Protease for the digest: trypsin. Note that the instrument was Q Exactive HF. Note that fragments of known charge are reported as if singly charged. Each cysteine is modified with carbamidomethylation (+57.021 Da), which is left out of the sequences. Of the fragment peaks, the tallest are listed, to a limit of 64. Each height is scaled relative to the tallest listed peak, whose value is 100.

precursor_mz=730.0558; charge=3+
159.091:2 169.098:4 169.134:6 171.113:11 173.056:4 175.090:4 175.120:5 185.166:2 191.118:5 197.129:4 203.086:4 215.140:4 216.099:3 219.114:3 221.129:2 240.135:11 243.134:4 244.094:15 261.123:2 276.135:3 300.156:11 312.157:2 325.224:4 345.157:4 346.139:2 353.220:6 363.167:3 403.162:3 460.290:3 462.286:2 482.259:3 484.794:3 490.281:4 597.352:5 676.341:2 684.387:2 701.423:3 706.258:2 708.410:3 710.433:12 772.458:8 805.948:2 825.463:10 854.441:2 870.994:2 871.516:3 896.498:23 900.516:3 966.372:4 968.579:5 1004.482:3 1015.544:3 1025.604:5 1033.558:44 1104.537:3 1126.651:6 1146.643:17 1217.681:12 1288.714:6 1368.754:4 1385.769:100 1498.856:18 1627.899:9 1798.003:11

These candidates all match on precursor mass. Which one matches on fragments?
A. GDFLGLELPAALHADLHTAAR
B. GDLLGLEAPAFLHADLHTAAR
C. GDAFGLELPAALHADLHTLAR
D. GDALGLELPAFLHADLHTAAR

Best fit: C
The b and y ion matches total 3 for A, 3 for B, 17 for C and 4 for D.

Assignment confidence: 0.99
Assignments:
| m/z | ion |
|---|---|
| 169.10 | PA internal |
| 171.11 | GL internal |
| 173.06 | b2 |
| 175.12 | y1 |
| 191.12 | AF-CO internal |
| 197.13 | TL-H2O internal |
| 215.14 | TL internal |
| 216.10 | a3 |
| 219.11 | AF internal |
| 240.14 | PAA internal |
| 243.13 | LE internal |
| 244.09 | b3 |
| 276.14 | AFG internal |
| 300.16 | GLE internal |
| 353.22 | LPAA internal |
| 460.29 | y4 |
| 490.28 | PAALH internal |
| 597.35 | y5 |
| 684.39 | y13-H2O(2+) |
| 710.43 | y6 |
| 825.46 | y7 |
| 870.99 | y16(2+) |
| 896.50 | y8 |
| 1015.54 | y9-H2O |
| 1033.56 | y9 |
| 1146.64 | y10 |
| 1217.68 | y11 |
| 1288.71 | y12 |
| 1368.75 | y13-NH3 |
| 1385.77 | y13 |
| 1498.86 | y14 |
| 1627.90 | y15 |
| 1798.00 | y17 |